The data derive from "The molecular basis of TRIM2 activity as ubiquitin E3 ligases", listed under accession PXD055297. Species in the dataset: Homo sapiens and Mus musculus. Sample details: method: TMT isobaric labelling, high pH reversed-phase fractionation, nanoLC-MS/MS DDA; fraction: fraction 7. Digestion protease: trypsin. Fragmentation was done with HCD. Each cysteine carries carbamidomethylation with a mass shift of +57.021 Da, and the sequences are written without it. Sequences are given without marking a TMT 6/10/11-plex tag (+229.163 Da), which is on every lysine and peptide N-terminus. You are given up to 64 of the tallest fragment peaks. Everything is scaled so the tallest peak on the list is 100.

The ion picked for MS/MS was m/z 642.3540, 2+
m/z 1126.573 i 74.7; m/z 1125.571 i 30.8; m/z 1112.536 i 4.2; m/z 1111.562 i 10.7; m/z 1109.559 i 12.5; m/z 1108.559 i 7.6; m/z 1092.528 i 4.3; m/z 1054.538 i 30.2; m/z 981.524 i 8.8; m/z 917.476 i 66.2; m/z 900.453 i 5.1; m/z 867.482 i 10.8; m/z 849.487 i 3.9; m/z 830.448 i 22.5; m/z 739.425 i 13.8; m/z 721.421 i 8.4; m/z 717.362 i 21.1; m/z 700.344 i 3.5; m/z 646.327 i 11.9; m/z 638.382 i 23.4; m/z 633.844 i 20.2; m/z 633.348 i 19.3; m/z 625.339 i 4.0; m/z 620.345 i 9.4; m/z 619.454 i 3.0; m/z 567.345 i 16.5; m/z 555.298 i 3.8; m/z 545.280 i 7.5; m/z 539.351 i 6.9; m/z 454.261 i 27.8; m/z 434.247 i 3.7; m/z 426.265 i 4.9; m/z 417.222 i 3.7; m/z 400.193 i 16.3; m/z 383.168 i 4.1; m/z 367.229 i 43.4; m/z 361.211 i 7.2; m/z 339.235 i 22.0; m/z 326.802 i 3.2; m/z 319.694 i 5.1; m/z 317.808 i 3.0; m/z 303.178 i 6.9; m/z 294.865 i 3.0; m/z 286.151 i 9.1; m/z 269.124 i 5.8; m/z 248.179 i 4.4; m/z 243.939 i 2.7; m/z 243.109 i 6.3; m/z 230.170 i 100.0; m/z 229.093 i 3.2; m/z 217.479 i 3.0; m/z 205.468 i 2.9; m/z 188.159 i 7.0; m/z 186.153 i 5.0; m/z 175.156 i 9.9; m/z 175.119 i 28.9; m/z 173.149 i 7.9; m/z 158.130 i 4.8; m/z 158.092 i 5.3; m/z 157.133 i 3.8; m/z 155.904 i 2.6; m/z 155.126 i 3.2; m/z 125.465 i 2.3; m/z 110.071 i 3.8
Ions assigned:
y(1)+: 175.119
y(2)+: 303.178
y(3)+: 417.222
y(4)+: 545.280
y(5)+: 646.327
y(6)+: 717.362
y(7)+: 830.448
y(8)+: 917.476
b(1)+: 367.229
b(2)+: 454.261
b(3)+: 567.345
b(4)+: 638.382
b(4)++: 319.694
b(5)+: 739.425
b(6)+: 867.482
b(6)++: 434.247
b(7)+: 981.524
b(8)++: 555.298
y(1)-NH3+: 158.092
y(2)-NH3+: 286.151
y(3)-NH3+: 400.193
y(6)-NH3+: 700.344
y(8)-NH3+: 900.453
b(5)-H2O+: 721.421
b(5)-H2O++: 361.211
a(1)+: 339.235
a(2)+: 426.265
a(3)+: 539.351
prec-H2O++: 633.348
prec-NH3++: 633.844
internal QN: 243.109
imm. H: 110.071
intact tag: 230.170
Rank 1: HSLATQNQR (confidence 0.99)
Modifications: only the fixed ones; Formula: C50[13C]4H91N18[15N]O17; Error: -0.8 ppm; Explained intensity: 67%; Bonds covered: 8 of 8; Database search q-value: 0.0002; Residues the ladder does not order: none